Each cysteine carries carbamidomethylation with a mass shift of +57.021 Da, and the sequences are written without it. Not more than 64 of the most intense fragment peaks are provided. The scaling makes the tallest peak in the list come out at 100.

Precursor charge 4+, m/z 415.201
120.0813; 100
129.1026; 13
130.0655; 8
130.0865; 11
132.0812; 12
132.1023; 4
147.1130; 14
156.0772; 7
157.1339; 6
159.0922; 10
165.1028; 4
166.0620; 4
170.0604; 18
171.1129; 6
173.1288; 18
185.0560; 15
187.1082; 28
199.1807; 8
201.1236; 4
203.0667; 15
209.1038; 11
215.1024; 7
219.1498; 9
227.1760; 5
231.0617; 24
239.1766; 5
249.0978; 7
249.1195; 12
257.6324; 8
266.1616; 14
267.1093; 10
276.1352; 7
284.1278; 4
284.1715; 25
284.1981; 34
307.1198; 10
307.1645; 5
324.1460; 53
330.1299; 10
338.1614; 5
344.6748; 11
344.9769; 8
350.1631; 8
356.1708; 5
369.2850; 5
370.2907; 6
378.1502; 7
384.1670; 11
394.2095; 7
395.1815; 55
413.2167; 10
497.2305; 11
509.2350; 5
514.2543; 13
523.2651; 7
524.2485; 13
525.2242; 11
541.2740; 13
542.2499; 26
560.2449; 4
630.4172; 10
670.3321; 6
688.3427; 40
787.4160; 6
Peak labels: 147.1130 is y1 +K | 284.1715 is y2 +H | 413.2167 is y3 +E | 541.2740 is y4 +Q | 688.3427 is y5 +F | 344.6748 is y5^2 | 787.4160 is y6 +V | 394.2095 is y6^2 | 509.2350 is y8^2 +DD | 324.1460 is b2 +WH | 395.1815 is b3 +A | 542.2499 is b4 +F | 129.1026 is y1-H2O | 130.0865 is y1-NH3 | 266.1616 is y2-H2O | 523.2651 is y4-H2O | 670.3321 is y5-H2O | 514.2543 is a4 | 187.1082 is int. VD-CO | 203.0667 is int. DD-CO | 209.1038 is int. HA | 215.1024 is int. VD | 231.0617 is int. DD | 249.0978 is int. EH-H2O | 267.1093 is int. EH | 276.1352 is int. FQ | 330.1299 is int. VDD | 356.1708 is int. HAF | 120.0813 is Imm-F | 159.0922 is Imm-W
Top candidate: WHAFVDDVFQEHK (firm, 99%)
PTMs: none
Molecular formula: C78H104N20O21
Monoisotopic mass: 1656.7685 Da
Backbone bonds with an ion: 10 of 12
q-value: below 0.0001
Stretches of unproven order: W1-H2

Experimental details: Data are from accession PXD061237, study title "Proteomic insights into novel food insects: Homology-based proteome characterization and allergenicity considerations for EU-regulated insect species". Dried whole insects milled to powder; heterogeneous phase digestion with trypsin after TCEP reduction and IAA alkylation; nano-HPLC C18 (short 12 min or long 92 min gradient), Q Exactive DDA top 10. Enzymatic digestion was performed using trypsin. What were the spectra measured on? Q Exactive HF.